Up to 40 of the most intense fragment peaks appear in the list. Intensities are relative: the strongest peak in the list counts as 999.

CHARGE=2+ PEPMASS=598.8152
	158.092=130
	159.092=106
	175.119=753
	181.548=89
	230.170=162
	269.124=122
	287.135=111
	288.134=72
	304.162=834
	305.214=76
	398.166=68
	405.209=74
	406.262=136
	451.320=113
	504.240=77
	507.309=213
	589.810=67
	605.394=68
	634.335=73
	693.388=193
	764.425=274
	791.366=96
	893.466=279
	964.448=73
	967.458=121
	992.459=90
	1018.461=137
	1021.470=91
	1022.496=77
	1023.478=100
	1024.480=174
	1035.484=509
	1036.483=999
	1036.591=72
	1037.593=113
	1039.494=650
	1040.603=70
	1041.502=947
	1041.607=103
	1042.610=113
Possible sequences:
1. (tmtpro)-TTWAEER 99%
Modifications: a TMTpro tag on the N-terminus
Calculated monoisotopic mass: 1195.6158 Da
Precursor error: +0.0 ppm
Protein: Protein LSM14 homolog B (Lsm14b, Q8CGC4)
Species: Mus musculus
Order taken from the database: none
Identified fragments: {"175.119": "y1", "304.162": "y2", "504.240": "y4", "791.366": "y6", "406.262": "b1", "507.309": "b2", "693.388": "b3", "764.425": "b4", "893.466": "b5", "158.092": "y1-NH3", "287.135": "y2-NH3", "589.810": "p-H2O++", "159.092": "imm W", "305.214": "cleaved tag"}

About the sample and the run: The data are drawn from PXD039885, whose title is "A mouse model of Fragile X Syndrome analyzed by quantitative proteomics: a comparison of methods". Organism(s): Mus musculus. Sample conditions: material: cerebellum; tmt mix: wild type and Fmr1 knockout. The digesting enzyme was trypsin. Setup: Orbitrap Eclipse, HCD.